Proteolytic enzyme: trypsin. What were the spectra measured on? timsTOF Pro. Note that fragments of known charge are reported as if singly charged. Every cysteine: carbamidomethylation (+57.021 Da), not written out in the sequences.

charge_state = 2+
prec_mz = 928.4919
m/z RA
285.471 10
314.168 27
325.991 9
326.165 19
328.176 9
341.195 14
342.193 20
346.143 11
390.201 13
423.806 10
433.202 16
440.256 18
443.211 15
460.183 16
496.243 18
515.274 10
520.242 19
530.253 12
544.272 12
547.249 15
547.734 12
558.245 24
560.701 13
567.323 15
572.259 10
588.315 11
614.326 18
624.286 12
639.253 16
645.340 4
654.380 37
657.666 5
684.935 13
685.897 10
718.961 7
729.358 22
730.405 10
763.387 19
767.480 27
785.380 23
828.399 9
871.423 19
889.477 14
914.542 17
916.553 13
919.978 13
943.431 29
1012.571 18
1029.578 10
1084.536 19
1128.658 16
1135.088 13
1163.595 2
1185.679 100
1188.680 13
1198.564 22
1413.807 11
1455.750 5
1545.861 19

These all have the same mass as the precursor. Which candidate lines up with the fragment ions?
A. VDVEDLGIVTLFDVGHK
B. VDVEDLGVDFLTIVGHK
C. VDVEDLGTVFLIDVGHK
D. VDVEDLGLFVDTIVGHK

Best fit: B
Matched b and y fragment ions: 7 for A, 11 for B, 7 for C and 8 for D.

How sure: 99%
Peak labels: y11 1185.679; y6 654.380; b3 314.168; y7 767.480; b5 558.245; y14-NH3^2+ 763.387; y4 440.256; y8 914.542; y10 1128.658; b4 443.211; y3 341.195; precursor-NH3^2+ 919.978; y9 1029.578